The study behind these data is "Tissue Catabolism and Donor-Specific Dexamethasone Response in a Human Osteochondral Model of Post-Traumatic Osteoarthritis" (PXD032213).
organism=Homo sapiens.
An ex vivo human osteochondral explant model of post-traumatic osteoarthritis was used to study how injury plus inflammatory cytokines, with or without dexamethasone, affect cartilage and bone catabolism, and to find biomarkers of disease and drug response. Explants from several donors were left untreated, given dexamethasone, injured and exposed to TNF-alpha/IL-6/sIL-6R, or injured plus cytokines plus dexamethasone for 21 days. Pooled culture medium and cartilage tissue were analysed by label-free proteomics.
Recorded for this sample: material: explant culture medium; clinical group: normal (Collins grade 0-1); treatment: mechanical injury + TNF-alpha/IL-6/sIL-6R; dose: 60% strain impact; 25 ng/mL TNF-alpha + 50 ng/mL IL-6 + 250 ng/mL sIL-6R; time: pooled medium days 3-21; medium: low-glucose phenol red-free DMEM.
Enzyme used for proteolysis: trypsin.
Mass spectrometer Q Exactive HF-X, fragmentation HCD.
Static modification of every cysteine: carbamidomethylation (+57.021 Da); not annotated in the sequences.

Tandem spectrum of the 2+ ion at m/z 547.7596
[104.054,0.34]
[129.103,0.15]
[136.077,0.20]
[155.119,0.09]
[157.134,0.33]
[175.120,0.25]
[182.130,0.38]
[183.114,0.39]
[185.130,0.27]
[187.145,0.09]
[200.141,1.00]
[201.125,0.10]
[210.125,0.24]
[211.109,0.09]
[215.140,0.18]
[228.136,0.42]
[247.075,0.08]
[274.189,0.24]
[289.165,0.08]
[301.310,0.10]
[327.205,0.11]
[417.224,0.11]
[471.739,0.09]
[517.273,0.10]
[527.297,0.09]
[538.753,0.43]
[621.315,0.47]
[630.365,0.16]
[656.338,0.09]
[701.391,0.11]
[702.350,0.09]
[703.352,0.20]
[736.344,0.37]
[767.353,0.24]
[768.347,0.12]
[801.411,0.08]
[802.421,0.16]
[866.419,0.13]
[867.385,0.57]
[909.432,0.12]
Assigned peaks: 175.12 -> y1; 289.17 -> y2; 417.22 -> y3; 621.32 -> y5; 736.34 -> y6; 867.39 -> y7; 228.14 -> b2; 210.13 -> b2-H2O; 211.11 -> b2-NH3; 200.14 -> a2; 538.75 -> p-H2O^2; 247.08 -> int MN(+0.98); 104.05 -> imm(M)
Sequences that fit:
* QVMN(+0.98)GFQNR, probability 0.99
Modifications: deamidation on N4; Formula: C45H71N15O15S; Calculated mass: 1093.4975 Da; Explained intensity: 50%; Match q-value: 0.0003; Source protein: Procathepsin L (CTSL, P07711); Residues: 90-98; Protein's organism: Homo sapiens; Stretches of unproven order: Q1-V2, G5-F6